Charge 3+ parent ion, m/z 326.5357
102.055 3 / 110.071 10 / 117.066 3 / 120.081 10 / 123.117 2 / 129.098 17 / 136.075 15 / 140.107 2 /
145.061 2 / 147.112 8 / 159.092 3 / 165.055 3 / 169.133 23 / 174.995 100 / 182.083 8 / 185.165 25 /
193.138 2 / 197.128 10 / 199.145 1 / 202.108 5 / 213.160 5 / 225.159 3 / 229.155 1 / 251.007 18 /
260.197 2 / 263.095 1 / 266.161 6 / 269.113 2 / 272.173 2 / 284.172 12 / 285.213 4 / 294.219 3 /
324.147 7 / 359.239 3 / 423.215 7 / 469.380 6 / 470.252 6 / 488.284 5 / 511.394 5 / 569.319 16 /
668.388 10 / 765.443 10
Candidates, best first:
1. VLPVVWHK (99%)
Modifications: none; Elemental formula: C49H76N12O9; Monoisotopic mass: 976.5858 Da; Mass error: -0.6 ppm; Cleavages seen: 6 of 7; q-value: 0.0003
Fragment ions:
- immonium H, 110.07
- y1, 147.11
- immonium W, 159.09
- a2, 185.17
- b2, 213.16
- y2-H2O, 266.16
- y2, 284.17
- int. VWH, 423.22
- y3, 470.25
- y4, 569.32
- y5, 668.39
- y6, 765.44

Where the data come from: Digestion of the proteins employed trypsin.